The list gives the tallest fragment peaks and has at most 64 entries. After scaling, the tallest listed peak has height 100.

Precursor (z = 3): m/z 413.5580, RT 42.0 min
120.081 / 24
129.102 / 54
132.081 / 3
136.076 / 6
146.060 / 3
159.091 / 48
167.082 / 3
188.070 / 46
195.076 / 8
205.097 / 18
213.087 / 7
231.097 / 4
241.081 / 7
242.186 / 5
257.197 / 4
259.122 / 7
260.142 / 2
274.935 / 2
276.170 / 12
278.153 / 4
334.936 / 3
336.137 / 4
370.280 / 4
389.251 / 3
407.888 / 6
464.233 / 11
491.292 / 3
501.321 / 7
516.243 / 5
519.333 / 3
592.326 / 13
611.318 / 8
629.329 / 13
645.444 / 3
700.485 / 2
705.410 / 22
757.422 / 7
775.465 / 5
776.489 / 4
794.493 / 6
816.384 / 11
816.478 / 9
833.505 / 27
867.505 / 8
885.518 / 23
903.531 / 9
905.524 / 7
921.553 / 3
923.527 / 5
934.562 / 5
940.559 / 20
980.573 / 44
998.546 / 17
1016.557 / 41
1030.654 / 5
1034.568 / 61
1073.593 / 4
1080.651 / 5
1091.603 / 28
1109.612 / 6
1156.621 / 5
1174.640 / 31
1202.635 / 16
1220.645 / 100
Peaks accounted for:
ion	m/z
y1	205.10
y2	336.14
y3	464.23
y4	592.33
y5	705.41
y6	833.51
y7	980.57
y8	1109.61
b7	903.53
b8	1034.57
y6-17	816.48
y8-18	1091.60
b2-18	241.08
b4-18	516.24
b5-18	629.33
b6-18	757.42
b7-18	885.52
b8-18	1016.56
a2	231.10
KL internal	242.19
KK internal	257.20
KM internal	260.14
FK internal	276.17
KLK internal	370.28
FKL internal	389.25
LKKM internal	501.32
imm. F	120.08
imm. W	159.09
Shortlist: {"EEFKLKKMW": 0.99}
PTMs: none
Elemental formula: C59H91N13O14S
Calculated monoisotopic mass: 1237.6529 Da
Intensity explained: 52%
Bond coverage: 8 of 8
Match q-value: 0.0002
Protein: Isocitrate dehydrogenase [NADP], mitochondrial (IDH2, P48735)
Species: Homo sapiens
Measured neutral mass: 1237.652 Da

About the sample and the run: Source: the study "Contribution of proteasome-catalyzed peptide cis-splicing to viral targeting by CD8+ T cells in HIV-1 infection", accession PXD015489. Sample origin: Homo sapiens. Recorded for this sample: strain: C8166; material: T cell line cells; treatment: uninfected; extract: HLA class I-bound peptides (W6/32 immunoprecipitation). No digest: the peptides were measured without adding a protease. Run on Orbitrap Fusion Lumos.